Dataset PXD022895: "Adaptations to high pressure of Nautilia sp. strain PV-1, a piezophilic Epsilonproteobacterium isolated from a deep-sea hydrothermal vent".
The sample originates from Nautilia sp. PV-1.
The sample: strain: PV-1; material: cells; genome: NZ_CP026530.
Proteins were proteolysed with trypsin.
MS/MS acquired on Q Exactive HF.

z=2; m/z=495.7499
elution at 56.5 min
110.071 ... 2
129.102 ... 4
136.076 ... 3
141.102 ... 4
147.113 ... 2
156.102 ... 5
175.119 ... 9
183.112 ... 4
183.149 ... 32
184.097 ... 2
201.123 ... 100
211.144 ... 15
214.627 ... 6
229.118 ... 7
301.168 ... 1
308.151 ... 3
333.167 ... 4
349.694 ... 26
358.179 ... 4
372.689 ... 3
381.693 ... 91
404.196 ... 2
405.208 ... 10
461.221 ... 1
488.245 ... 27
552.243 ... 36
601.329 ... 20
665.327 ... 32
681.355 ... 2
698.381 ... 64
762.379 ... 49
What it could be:
#1 DIPLM[Oxidation]TER [99%]
Modified residues: oxidation on M5
Share of listed intensity explained: 93%
Bonds covered: 5 of 7
Residues the ladder does not order: D1-I2, T6-E7
Ions assigned: 175.119 (y1); 183.149 (IP-CO internal); 201.123 (a2); 211.144 (IP internal); 229.118 (b2); 301.168 (y5-CH4SO^2); 333.167 (y5^2); 349.694 (y6-CH4SO^2); 358.179 (PLM[Oxidation] internal); 372.689 (y6-H2O^2); 381.693 (y6^2); 405.208 (y3); 488.245 (y4-CH4SO); 552.243 (y4); 601.329 (y5-CH4SO); 665.327 (y5); 698.381 (y6-CH4SO); 762.379 (y6)